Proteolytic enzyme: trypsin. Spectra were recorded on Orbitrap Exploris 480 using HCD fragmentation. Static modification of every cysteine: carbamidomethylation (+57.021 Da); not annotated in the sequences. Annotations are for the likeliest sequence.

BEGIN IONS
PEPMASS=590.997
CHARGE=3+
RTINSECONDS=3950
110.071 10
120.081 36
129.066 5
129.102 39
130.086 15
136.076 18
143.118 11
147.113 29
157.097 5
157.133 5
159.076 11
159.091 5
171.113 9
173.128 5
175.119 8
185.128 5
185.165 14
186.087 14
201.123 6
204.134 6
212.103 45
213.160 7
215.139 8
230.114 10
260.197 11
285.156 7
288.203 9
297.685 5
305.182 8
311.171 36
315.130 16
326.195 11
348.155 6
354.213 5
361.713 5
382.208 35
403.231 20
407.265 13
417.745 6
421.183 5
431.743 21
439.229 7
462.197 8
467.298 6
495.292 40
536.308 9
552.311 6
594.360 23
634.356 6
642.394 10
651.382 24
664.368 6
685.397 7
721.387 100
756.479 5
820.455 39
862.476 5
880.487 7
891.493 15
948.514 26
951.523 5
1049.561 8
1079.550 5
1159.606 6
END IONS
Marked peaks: 147.113: y1, 260.197: y2, 407.265: y3, 204.134: y3(2+), 536.308: y4, 664.368: y5, 721.387: y6, 820.455: y7, 891.493: y8, 948.514: y9, 1049.561: y10, 212.103: b2, 311.171: b3, 382.208: b4, 495.292: b5, 594.360: b6, 651.382: b7, 880.487: b10, 951.523: b11, 129.102: y1-H2O, 130.086: y1-NH3, 1159.606: y12-H2O, 634.356: b7-NH3, 862.476: b10-H2O, 354.213: a4, 467.298: a5, 129.066: internal GA, 143.118: internal VA-CO, 157.097: internal VG, 157.133: internal AI-CO, 159.076: internal TG, 171.113: internal VA, 185.128: internal AI, 185.165: internal IV-CO, 186.087: internal GQ, 213.160: internal IV, 230.114: internal GAT, 285.156: internal NVA, 315.130: internal GQE, 462.197: internal GQEF, 120.081: F immonium
Best hit: PNVAIVGATGAVGQEFLK [high, 99%]
Formula: C80H131N21O24
Matched intensity: 79%
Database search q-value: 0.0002
Precursor neutral mass: 1769.969 Da
Stretches of unproven order: P1-N2